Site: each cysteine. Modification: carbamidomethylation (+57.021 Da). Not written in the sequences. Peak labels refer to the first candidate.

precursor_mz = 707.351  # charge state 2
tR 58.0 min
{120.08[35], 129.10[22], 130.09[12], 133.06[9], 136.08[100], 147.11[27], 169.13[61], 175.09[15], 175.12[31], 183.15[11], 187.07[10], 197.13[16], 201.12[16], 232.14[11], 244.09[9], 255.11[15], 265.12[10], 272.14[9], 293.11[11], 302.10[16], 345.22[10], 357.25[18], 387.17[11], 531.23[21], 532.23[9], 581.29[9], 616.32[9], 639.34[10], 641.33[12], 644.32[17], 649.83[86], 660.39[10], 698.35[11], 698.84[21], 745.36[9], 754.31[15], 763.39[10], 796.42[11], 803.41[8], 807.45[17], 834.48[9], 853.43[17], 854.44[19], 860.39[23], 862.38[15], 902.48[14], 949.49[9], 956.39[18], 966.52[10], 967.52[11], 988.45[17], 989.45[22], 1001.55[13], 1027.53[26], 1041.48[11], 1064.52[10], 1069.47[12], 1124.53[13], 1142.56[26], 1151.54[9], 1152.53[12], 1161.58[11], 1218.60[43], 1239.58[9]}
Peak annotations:
ion	m/z
imm(Y)	136.08
y10^2	649.83
imm(F)	120.08
y1	175.12
y9	1142.56
y8	1027.53
parent-NH3^2	698.84
b7	956.39
y6	807.45
b6	754.31
b2-NH3	255.11
y10-NH3^2	641.33
b8	1069.47
a8	1041.48
b3	387.17
y2	232.14
parent-H2O^2	698.35
y5	660.39
y3	345.22
b10	1239.58
b2	272.14
Proposed sequence: DRDGYFW(+15.99)ILGR
Posterior probability: 0.90
Molecular formula: C65H92N18O18
Share of listed intensity explained: 43%
Bond coverage: 9 of 10
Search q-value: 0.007
Measured neutral mass: 1412.687 Da
Order not fixed by the main ion series: G4-Y5

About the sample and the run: The sample: organism: Metallosphaera javensis and Candidatus Micrarchaeota ARM-1; material: whole cells; treatment: co-culture with symbiont ARM-1. Digestion: trypsin. Mass spectrometer Orbitrap Exploris 480, fragmentation HCD.